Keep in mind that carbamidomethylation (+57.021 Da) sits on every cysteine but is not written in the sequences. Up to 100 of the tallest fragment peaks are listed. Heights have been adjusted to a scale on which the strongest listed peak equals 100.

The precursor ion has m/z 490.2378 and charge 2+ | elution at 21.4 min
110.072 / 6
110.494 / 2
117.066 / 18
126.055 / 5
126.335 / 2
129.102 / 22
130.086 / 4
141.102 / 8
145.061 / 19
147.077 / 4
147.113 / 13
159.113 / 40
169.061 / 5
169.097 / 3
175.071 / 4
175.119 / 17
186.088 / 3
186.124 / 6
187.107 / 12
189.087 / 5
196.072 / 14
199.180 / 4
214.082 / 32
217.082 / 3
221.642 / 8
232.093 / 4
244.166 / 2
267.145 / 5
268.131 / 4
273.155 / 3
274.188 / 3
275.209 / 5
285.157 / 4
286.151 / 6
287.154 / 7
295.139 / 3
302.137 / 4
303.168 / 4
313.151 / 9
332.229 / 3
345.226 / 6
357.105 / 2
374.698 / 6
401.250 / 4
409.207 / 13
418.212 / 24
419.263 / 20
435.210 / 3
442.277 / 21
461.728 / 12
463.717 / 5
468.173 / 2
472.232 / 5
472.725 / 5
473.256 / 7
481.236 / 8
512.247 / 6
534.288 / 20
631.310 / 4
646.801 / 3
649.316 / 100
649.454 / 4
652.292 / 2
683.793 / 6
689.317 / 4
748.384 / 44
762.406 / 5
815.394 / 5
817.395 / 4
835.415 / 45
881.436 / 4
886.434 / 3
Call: GSSVDDSGKK (very strong)
Modified residues: none | Theoretical neutral mass: 978.4618 Da | Source protein: Phosphoglycerate kinase (RvY_17552-1, A0A1D1W2I0) | Position in protein: 268-277 | Taxon: Ramazzottius varieornatus | Observed mass: 978.461 Da | Residues whose order the peaks leave open: none
Interpreted peaks:
- 117.066: a2
- 129.102: y1-H2O
- 130.086: y1-NH3
- 145.061: b2
- 147.077: internal SS-CO
- 147.113: y1
- 159.113: internal SV-CO
- 169.097: internal SV-H2O
- 175.071: internal SS
- 186.124: internal GK
- 187.107: internal SV
- 214.082: b3-H2O
- 232.093: b3
- 273.155: internal SGK
- 275.209: y2
- 302.137: internal SVD
- 313.151: b4-H2O
- 332.229: y3
- 374.698: y7++
- 401.250: y4-H2O
- 409.207: y8-H2O++
- 418.212: y8++
- 419.263: y4
- 461.728: y9++
- 481.236: prec-H2O++
- 534.288: y5
- 631.310: y6-H2O
- 649.316: y6
- 748.384: y7
- 835.415: y8

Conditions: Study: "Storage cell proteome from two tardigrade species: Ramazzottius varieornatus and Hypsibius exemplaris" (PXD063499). Species in the dataset: Ramazzottius varieornatus and Hypsibius exemplaris. Sample details: material: storage cells; treatment: starved 48 h. enzyme=trypsin. These are HCD spectra acquired on Orbitrap Exploris 480.